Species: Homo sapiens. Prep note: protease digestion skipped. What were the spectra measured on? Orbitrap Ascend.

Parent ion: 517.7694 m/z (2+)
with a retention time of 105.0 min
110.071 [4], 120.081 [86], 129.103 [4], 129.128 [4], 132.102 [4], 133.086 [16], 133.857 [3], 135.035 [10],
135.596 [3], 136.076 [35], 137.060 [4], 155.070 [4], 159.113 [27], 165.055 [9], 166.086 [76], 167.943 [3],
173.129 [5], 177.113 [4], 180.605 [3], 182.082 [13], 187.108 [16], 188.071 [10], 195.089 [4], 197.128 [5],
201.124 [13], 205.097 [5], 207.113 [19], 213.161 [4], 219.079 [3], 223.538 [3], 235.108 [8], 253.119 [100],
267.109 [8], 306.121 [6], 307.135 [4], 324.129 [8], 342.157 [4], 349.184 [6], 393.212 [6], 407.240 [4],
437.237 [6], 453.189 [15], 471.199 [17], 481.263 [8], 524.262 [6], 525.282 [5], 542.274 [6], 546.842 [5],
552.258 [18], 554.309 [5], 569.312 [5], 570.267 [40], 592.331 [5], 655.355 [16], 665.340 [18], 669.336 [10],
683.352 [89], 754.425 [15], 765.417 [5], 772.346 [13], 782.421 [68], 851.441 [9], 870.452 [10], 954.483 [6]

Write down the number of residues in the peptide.
Its length is 9 residues.

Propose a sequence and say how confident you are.
EHGFVLVSF (prob. 99%)

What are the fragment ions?
166.086  y1
253.119  y2
267.109  b2
324.129  b3
471.199  b4
570.267  b5
683.352  b6
782.421  b7
235.108  y2-H2O
306.121  b3-H2O
453.189  b4-H2O
552.258  b5-H2O
665.340  b6-H2O
851.441  b8-H2O
542.274  a5
655.355  a6
754.425  a7
159.113  int VS-CO
187.108  int VS
195.089  int HG
205.097  int GF
213.161  int VL
342.157  int HGF
110.071  H immonium
120.081  F immonium

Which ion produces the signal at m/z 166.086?
At m/z 166.086 the ion is y1, which denotes the last residue (F), charge 1+.

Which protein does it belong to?
2-hydroxyacylsphingosine 1-beta-galactosyltransferase (UGT8, Q16880), residues 285 to 293.